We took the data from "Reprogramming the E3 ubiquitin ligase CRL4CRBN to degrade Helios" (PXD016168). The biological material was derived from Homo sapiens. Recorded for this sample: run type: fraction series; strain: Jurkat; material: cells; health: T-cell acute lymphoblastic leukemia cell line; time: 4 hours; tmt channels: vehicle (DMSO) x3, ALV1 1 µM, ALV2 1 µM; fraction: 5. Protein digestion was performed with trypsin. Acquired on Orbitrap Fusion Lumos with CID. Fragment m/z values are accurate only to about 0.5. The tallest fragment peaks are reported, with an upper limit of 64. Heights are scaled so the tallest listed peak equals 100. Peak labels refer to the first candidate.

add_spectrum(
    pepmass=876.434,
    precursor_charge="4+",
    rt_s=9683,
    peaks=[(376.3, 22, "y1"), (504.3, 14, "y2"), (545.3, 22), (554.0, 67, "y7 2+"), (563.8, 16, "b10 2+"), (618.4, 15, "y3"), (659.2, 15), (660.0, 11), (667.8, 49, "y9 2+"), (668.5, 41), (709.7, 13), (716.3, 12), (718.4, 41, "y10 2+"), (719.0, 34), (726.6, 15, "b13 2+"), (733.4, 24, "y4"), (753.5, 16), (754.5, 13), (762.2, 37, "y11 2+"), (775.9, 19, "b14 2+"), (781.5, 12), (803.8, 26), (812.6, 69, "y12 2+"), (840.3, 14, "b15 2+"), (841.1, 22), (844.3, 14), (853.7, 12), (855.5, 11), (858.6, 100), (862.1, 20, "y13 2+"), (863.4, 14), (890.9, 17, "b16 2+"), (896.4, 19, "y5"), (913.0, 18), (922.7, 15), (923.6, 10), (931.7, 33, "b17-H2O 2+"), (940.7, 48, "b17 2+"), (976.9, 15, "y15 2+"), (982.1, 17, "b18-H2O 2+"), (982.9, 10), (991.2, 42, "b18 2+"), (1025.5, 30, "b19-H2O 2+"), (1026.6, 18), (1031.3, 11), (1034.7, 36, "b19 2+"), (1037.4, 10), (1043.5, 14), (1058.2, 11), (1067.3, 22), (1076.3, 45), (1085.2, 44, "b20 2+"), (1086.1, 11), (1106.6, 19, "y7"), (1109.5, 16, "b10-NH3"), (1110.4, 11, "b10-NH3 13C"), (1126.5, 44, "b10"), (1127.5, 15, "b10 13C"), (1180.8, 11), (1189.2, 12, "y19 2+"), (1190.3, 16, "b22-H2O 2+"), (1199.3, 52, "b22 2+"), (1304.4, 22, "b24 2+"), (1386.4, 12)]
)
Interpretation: QHESTIESDVPIDVETVTSTPMPLYDNQK(+229.16)
Match probability: 99%
Matched intensity: 60%; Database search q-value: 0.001; Source protein: KAT8 regulatory NSL complex subunit 3 (KANSL3, Q9P2N6); Position in protein: 67-95; Organism: Homo sapiens; Precursor neutral mass: 3501.707 Da; Order not fixed by the main ion series: Q1-V10, P11-D13, P21-M22, P23-L24